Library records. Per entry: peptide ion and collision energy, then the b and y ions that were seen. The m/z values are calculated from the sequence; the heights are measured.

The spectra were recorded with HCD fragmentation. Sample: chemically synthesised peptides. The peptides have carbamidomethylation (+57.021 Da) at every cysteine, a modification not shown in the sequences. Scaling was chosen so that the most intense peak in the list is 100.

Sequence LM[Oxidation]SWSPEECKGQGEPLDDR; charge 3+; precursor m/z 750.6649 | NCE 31
175.12 : 27 (y1) | 261.13 : 33 (b2) | 290.15 : 38 (y2) | 348.16 : 18 (b3) | 405.17 : 7 (y3) |
518.26 : 4 (y4) | 557.78 : 5 (y10++) | 615.31 : 48 (y5) | 621.27 : 4 (b5) | 637.79 : 6 (y11++) |
702.31 : 11 (y12++) | 744.35 : 11 (y6) | 766.84 : 6 (y13++) | 801.37 : 24 (y7) | 815.36 : 100 (y14++) |
858.88 : 51 (y15++) | 929.43 : 7 (y8) | 951.92 : 13 (y16++) | 986.45 : 50 (y9) | 995.43 : 54 (y17++) |
1114.55 : 10 (y10) | 1274.58 : 10 (y11) | 1403.62 : 6 (y12) | 1629.72 : 4 (y14)

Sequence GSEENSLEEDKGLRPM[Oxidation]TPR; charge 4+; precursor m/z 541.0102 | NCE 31
145.06 : 35 (b2) | 175.12 : 2 (y1) | 274.10 : 6 (b3) | 309.16 : 2 (y5++) | 357.87 : 4 (y9+++) |
387.21 : 3 (y6++) | 396.22 : 8 (y10+++) | 403.15 : 4 (b4) | 439.23 : 6 (y11+++) | 443.75 : 2 (y7++) |
472.26 : 29 (y8++) | 482.25 : 35 (y12+++) | 519.94 : 37 (y13+++) | 536.31 : 41 (y9++) | 548.95 : 67 (y14+++) |
586.96 : 100 (y15+++) | 593.82 : 20 (y10++) | 617.31 : 7 (y5) | 629.98 : 94 (y16+++) | 658.34 : 51 (y11++) |
672.99 : 54 (y17+++) | 702.00 : 2 (y18+++) | 722.86 : 88 (y12++) | 779.41 : 33 (y13++) | 822.92 : 33 (y14++) |
879.94 : 15 (y15++)

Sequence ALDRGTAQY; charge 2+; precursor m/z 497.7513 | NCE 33
182.08 : 72 (y1) | 185.13 : 13 (b2) | 300.16 : 1 (b3) | 307.67 : 2 (b6++) | 310.14 : 5 (y2) |
343.19 : 4 (b7++) | 407.21 : 3 (b8++) | 456.26 : 7 (b4) | 513.28 : 4 (b5) | 614.33 : 37 (b6) |
685.36 : 100 (b7) | 695.35 : 3 (y6) | 810.37 : 22 (y7) | 813.42 : 94 (b8) | 923.46 : 2 (y8)

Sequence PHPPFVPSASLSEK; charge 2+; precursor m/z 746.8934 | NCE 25
235.12 : 38 (b2) | 332.17 : 2 (b3) | 581.31 : 1 (y11++) | 629.84 : 100 (y12++) | 698.37 : 4 (y13++) |
818.43 : 3 (y8) | 1161.61 : 5 (y11) | 1258.67 : 41 (y12)

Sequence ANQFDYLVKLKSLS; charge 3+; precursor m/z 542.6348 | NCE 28
106.05 : 9 (y1) | 186.09 : 43 (b2) | 219.13 : 5 (y2) | 306.17 : 4 (y3) | 314.15 : 12 (b3) |
338.22 : 7 (y6++) | 387.76 : 7 (y7++) | 434.26 : 8 (y4) | 444.30 : 11 (y8++) | 461.21 : 1 (b4) |
525.83 : 33 (y9++) | 547.34 : 12 (y5) | 583.34 : 77 (y10++) | 656.88 : 100 (y11++) | 660.87 : 4 (b11++) |
675.44 : 16 (y6) | 704.39 : 1 (b12++) | 720.91 : 61 (y12++) | 774.51 : 12 (y7) | 777.93 : 10 (y13++) |
887.59 : 4 (y8) | 1050.66 : 2 (y9) | 1165.68 : 3 (y10)

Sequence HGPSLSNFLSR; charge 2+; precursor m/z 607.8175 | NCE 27
175.12 : 4 (y1) | 195.09 : 88 (b2) | 262.15 : 3 (y2) | 375.24 : 2 (y3) | 379.17 : 2 (b4) |
492.26 : 7 (b5) | 510.78 : 17 (y9++) | 522.30 : 2 (y4) | 539.29 : 30 (y10++) | 579.29 : 3 (b6) |
636.35 : 6 (y5) | 693.33 : 2 (b7) | 723.38 : 19 (y6) | 836.46 : 8 (y7) | 840.40 : 2 (b8) |
923.49 : 10 (y8) | 953.48 : 3 (b9) | 1020.55 : 100 (y9) | 1040.52 : 2 (b10) | 1077.57 : 76 (y10)

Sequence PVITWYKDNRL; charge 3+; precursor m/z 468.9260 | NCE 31
132.10 : 7 (y1) | 197.13 : 44 (b2) | 288.20 : 2 (y2) | 310.21 : 10 (b3) | 323.19 : 8 (y5++) |
402.25 : 52 (y3) | 404.72 : 12 (y6++) | 411.26 : 11 (b4) | 497.76 : 40 (y7++) | 502.27 : 3 (b8++) |
517.27 : 51 (y4) | 548.28 : 89 (y8++) | 597.34 : 4 (b5) | 604.82 : 100 (y9++) | 637.34 : 3 (b10++) |
645.37 : 59 (y5) | 654.36 : 62 (y10++) | 808.43 : 49 (y6) | 994.51 : 20 (y7) | 1095.56 : 19 (y8)

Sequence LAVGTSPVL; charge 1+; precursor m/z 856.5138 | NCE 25
185.13 : 2 (b2) | 231.17 : 2 (y2) | 284.20 : 4 (b3) | 328.22 : 100 (y3) | 341.22 : 4 (b4) |
415.26 : 58 (y4) | 442.27 : 6 (b5) | 516.30 : 7 (y5) | 529.30 : 64 (b6) | 573.32 : 25 (y6) |
626.35 : 8 (b7) | 672.39 : 61 (y7) | 725.42 : 41 (b8) | 743.43 : 4 (y8)

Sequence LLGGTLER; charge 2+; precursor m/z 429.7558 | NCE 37
175.12 : 25 (y1) | 227.18 : 6 (b2) | 304.16 : 3 (y2) | 417.25 : 3 (y3) | 518.29 : 2 (y4) |
575.31 : 8 (y5) | 632.34 : 100 (y6) | 745.42 : 21 (y7)

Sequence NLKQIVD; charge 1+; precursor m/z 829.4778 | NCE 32
228.13 : 27 (b2) | 233.11 : 5 (y2) | 356.23 : 31 (b3) | 474.26 : 8 (y4) | 484.29 : 100 (b4) |
597.37 : 62 (b5) | 602.35 : 29 (y5) | 696.44 : 27 (b6)